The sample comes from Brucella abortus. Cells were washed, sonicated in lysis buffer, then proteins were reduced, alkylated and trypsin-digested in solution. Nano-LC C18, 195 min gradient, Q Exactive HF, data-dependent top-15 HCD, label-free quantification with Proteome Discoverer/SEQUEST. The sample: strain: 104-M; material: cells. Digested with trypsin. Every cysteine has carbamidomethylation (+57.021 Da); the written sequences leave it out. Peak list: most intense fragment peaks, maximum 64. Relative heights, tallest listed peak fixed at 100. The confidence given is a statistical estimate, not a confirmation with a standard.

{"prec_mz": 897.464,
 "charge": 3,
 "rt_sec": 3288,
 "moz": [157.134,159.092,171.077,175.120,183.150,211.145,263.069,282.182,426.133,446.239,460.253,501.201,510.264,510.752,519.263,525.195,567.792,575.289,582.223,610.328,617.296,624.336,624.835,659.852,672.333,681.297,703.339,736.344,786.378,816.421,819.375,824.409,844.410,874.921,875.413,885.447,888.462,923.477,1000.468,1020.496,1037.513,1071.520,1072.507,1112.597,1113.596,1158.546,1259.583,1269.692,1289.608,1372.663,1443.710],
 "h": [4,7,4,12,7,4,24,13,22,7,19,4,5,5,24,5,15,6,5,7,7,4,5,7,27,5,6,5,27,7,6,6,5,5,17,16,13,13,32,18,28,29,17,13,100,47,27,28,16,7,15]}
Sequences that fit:
* QVAM[Oxidation]HVAAVNPLALTSADVNPEAAER 90%
Theoretical neutral mass: 2689.3494 Da; Explained intensity: 54%; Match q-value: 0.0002; Source protein: Elongation factor Ts (tsf, Q57CX8); Location: 185-210; Protein's organism: Brucella abortus; Stretches of unproven order: Q1-A8, A23-E25
Peak annotations: {"y1": 175.120, "internal PL-CO": 183.150, "internal PL": 211.145, "internal PLA": 282.182, "y4": 446.239, "b10-H2O²⁺": 510.264, "b10-NH3²⁺": 510.752, "b10²⁺": 519.263, "b11²⁺": 567.792, "y5": 575.289, "b12²⁺": 624.336, "b12²⁺ iso1": 624.835, "b13²⁺": 659.852, "y6": 672.333, "b7-NH3": 736.344, "y7": 786.378, "b8": 824.409, "y8": 885.447, "b9": 923.477, "y9": 1000.468, "b10-NH3": 1020.496, "b10": 1037.513, "y10": 1071.520, "y11": 1158.546, "y12": 1259.583, "y13": 1372.663, "y14": 1443.710}